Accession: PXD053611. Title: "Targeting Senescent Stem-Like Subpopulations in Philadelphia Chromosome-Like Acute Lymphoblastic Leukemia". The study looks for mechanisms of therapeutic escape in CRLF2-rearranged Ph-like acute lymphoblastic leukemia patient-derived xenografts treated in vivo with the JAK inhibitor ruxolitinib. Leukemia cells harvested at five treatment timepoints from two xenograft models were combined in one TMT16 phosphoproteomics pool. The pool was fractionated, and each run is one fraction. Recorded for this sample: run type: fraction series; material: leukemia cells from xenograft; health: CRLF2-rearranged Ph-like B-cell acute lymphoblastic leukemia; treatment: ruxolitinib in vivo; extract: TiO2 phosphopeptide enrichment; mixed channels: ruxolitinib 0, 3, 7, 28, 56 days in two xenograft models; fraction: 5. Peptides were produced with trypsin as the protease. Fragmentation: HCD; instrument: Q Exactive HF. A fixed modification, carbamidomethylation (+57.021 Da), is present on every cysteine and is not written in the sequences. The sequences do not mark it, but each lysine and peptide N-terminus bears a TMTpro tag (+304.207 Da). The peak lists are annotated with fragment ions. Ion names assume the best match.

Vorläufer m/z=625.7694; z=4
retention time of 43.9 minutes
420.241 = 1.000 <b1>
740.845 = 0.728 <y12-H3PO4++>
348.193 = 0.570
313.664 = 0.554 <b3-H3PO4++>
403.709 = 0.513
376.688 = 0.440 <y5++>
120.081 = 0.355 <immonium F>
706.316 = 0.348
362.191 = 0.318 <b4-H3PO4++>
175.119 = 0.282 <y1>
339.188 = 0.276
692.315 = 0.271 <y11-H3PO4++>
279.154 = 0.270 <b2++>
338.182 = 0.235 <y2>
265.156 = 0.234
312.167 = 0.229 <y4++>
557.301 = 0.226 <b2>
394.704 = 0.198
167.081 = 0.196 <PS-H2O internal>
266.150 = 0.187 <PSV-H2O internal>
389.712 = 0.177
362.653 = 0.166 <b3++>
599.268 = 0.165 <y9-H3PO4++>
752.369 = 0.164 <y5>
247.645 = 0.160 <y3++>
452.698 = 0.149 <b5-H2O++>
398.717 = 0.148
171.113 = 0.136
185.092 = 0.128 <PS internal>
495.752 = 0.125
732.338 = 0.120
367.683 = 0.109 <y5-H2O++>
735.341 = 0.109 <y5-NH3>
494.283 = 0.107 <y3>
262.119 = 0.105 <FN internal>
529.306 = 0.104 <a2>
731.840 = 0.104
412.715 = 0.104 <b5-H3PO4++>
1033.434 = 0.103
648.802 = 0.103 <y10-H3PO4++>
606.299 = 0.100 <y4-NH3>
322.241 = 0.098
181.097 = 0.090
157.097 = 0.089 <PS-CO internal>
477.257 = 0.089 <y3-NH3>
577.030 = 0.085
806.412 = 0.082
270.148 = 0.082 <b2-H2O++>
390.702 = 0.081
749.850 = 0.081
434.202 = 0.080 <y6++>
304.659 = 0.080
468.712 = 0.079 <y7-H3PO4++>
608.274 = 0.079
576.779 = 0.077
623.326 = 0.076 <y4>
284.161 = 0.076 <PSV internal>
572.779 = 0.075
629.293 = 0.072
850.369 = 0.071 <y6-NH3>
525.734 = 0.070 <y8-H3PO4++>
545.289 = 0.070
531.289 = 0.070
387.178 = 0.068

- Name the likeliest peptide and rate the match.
  DHS[+79.9663]PTPSVFNS[+79.9663]DEERYR
Confidence in the match: 99%

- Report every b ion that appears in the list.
  b1, b2 and b3.

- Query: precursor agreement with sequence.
  Theory gives m/z 625.7680; the error is then +2.2 ppm.

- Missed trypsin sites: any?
  1, located after R15.

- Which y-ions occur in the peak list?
  y1, y2, y3, y4, y5 and y6.